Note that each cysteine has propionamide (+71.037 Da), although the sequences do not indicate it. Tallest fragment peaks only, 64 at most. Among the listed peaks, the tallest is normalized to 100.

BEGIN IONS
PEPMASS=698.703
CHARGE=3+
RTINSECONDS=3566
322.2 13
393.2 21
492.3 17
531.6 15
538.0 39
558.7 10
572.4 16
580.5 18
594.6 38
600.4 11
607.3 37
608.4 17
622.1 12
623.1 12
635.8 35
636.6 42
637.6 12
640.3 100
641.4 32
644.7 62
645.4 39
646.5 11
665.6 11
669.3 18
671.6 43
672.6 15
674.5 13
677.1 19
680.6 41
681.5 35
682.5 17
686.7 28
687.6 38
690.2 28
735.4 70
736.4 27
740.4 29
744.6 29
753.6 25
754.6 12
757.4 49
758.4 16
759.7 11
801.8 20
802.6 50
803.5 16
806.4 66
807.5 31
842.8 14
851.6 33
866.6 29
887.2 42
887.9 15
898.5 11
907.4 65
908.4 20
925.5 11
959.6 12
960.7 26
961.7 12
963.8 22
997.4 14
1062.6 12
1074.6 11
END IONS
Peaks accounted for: 322.2: y2, 393.2: y3, 492.3: y4, 538.0: b11^2+, 594.6: b12^2+, 607.3: y5, 608.4: y5 iso1, 644.7: b13^2+, 680.6: b14^2+, 690.2: b7, 735.4: y6, 736.4: y6 iso1, 744.6: b15^2+, 801.8: b16^2+, 806.4: y7, 807.5: y7 iso1, 842.8: y16^2+ or b17-18^2+, 851.6: b17^2+, 887.2: b18^2+, 907.4: y8, 908.4: y8 iso1, 959.6: b10, 960.7: b19^2+, 963.8: y18^2+, 1074.6: b11
Top hit: APLEAAHLGVDLTAQDVAFR (0.99)
Elemental formula: C93H148N26O29 | Calculated mass: 2093.0906 Da | Share of listed intensity explained: 47% | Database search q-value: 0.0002 | Neutral mass: 2093.087 Da

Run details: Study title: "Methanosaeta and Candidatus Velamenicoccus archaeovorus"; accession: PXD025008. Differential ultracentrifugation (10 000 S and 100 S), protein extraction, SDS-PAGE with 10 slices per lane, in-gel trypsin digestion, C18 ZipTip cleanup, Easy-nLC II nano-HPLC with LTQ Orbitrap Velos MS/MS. The sample: run type: fraction series; organism: Methanosaeta and Candidatus Velamenicoccus archaeovorus (enrichment culture); material: cells; medium: methanogenic medium with limonene as carbon source; extract: 10 000 S pellet (10kS cells); fraction: gel slice 02. Digest: trypsin. For these measurements the instrument was LTQ Orbitrap Velos and fragmentation was done by CID. The fragment scans are low resolution (about ±0.5 m/z).